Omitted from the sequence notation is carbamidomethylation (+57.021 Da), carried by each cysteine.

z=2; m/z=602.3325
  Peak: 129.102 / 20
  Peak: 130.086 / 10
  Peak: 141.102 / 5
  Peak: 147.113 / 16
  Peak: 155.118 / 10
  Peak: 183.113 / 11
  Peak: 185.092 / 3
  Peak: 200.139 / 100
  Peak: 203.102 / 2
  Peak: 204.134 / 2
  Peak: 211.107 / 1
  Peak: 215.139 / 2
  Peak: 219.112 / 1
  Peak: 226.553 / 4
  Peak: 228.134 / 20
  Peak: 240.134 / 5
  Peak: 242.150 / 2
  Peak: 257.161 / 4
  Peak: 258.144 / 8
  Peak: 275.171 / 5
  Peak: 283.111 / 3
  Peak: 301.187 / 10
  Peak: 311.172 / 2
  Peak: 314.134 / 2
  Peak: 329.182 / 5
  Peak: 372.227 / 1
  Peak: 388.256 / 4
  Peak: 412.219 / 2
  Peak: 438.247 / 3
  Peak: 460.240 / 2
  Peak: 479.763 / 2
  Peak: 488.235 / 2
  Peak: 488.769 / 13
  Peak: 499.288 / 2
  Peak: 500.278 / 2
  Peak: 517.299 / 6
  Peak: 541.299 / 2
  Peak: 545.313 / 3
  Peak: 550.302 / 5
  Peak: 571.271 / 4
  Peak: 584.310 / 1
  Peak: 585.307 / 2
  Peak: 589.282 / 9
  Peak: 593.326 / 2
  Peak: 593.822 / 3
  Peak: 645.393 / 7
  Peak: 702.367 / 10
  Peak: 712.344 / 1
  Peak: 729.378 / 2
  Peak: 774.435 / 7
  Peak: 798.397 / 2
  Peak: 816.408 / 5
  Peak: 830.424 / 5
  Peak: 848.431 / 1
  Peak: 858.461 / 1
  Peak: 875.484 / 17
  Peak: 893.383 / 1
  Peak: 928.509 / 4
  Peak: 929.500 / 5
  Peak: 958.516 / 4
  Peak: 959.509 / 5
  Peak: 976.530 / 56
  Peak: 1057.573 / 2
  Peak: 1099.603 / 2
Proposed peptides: {"NITTEKEIQK": "99%"}
Mods: none
Calculated mass: 1202.6507 Da
Precursor mass error: -0.2 ppm
Bonds covered: 9 of 9
Protein: histidine kinase (Ferpe_0203, H9UA11)
Residues whose order the peaks leave open: none
Fragment annotation: {"147.11": "y1", "275.17": "y2", "388.26": "y3", "517.30": "y4", "645.39": "y5", "774.44": "y6", "875.48": "y7", "438.25": "y7++", "976.53": "y8", "488.77": "y8++", "545.31": "y9++", "228.13": "b2", "329.18": "b3", "816.41": "b7", "929.50": "b8", "129.10": "y1-H2O", "130.09": "y1-NH3", "257.16": "y2-H2O", "258.14": "y2-NH3", "499.29": "y4-H2O", "858.46": "y7-NH3", "958.52": "y8-H2O", "959.51": "y8-NH3", "479.76": "y8-H2O++", "211.11": "b2-NH3", "311.17": "b3-H2O", "412.22": "b4-H2O", "798.40": "b7-H2O", "200.14": "a2", "301.19": "a3", "593.33": "precursor-H2O++", "593.82": "precursor-NH3++", "185.09": "internal-TT-H2O", "203.10": "internal-TT", "215.14": "internal-IT", "242.15": "internal-IQ", "460.24": "internal-TTEK", "488.24": "internal-TEKE"}

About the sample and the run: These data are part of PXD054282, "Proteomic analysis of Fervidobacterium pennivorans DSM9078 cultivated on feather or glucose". Origin (species): Fervidobacterium pennivorans DSM 9078. Conditions of this sample: strain: DSM 9078; genome: CP003260. Digestion was done with trypsin. Recorded on Orbitrap Exploris 480.